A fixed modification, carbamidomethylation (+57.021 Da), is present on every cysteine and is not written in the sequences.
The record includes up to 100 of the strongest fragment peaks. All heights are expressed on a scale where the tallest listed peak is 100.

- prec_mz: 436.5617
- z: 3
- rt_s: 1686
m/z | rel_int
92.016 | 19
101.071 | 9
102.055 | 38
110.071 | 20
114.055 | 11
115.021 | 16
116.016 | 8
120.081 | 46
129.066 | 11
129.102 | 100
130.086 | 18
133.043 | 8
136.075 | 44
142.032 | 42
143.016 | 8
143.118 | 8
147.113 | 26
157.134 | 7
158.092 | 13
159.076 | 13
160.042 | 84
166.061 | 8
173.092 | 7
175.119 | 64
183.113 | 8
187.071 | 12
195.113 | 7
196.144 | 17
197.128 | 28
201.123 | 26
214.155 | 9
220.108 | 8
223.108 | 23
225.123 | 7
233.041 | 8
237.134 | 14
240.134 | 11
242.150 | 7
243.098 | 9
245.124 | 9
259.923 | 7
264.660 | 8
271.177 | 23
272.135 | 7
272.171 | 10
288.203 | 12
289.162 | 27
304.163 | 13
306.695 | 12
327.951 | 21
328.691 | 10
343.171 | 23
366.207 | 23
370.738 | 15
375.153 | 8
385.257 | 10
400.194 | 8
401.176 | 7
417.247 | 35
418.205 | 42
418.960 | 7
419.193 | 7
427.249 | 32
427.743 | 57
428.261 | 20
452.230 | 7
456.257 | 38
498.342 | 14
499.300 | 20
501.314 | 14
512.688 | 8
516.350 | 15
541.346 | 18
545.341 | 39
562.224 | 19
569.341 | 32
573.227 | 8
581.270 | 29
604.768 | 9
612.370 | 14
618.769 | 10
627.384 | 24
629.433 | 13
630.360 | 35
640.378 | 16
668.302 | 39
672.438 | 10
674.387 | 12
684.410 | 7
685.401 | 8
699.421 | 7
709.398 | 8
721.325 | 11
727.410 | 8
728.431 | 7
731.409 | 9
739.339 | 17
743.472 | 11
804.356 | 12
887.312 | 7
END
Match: GRELLASYENR [confident]
Modified residues: none
Molecular formula: C55H90N18O19
Calculated mass: 1306.6630 Da
Explained intensity: 28%
Protein's organism: Mus musculus
Neutral mass: 1306.663 Da
Order taken from the database: G1-E3
What each peak is: 175.12: y1 | 136.08: immonium Y | 418.21: y3 | 668.30: y5 | 102.06: immonium E | 456.26: b4 | 569.34: b5 | 581.27: y4 | 289.16: y2 | 343.17: b3 | 428.26: a4 | 541.35: a5 | 739.34: y6 | 640.38: b6 | 158.09: y1-NH3 | 721.33: y6-H2O | 709.40: b7-H2O | 727.41: b7 | 400.19: y3-H2O | 272.14: y2-NH3 | 401.18: y3-NH3

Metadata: Organism of origin: Mus musculus. The sample: material: keratinocytes; genotype: Cre-inducible TurboID-MAP3K1 transgenic. The enzyme used for digestion was trypsin. MS instrument: Orbitrap Eclipse | fragmentation: HCD.